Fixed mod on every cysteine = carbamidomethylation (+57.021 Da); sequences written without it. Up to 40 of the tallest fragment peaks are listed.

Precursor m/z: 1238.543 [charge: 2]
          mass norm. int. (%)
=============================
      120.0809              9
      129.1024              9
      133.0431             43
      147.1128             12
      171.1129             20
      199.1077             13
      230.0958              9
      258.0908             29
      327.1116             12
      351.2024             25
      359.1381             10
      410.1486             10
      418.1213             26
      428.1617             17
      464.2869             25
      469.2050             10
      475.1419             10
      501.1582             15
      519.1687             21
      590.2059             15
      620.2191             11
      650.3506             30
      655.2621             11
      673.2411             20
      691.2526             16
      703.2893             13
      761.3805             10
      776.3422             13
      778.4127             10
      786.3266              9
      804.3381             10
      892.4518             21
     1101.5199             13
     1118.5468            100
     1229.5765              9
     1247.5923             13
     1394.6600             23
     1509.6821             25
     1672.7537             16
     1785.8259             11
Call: TPCCTALYDFEPENQGELGFK
Confidence in the match: firm, 99%
Mods: only the fixed ones; Residues whose order the peaks leave open: T1-P2, P12-E13, G16-E17, G19-F20
Peak labels: 120.0809 Imm-F | 129.1024 y1-H2O | 133.0431 Imm-C(cam) | 147.1128 y1 | 171.1129 a2 | 199.1077 b2 | 230.0958 internal PC-CO | 258.0908 internal PC | 351.2024 y3 | 359.1381 b3 | 418.1213 internal PCC | 464.2869 y4 | 469.2050 internal PENQ | 501.1582 b4-H2O | 519.1687 b4 | 590.2059 internal PCCTA | 620.2191 b5 | 650.3506 y6 | 673.2411 b6-H2O | 691.2526 b6 | 703.2893 internal PCCTAL | 761.3805 y7-NH3 | 776.3422 a7 | 778.4127 y7 | 786.3266 b7-H2O | 804.3381 b7 | 892.4518 y8 | 1101.5199 y10-NH3 | 1118.5468 y10 | 1229.5765 y11-H2O | 1247.5923 y11 | 1394.6600 y12 | 1509.6821 y13 | 1672.7537 y14 | 1785.8259 y15

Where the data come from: Species in the dataset: Spodoptera frugiperda and Trichoplusia ni. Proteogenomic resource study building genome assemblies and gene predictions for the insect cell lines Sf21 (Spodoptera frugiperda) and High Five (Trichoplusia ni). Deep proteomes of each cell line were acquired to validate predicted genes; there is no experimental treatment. Sample conditions: strain: Sf21; material: cells; extract: tryptic peptides, high pH reversed-phase prefractionated; method: MaxQuant Andromeda peak list, HCD FTMS. The protein sample was treated with trypsin for digestion. Charge deconvolution was applied to those fragments whose charge was readable.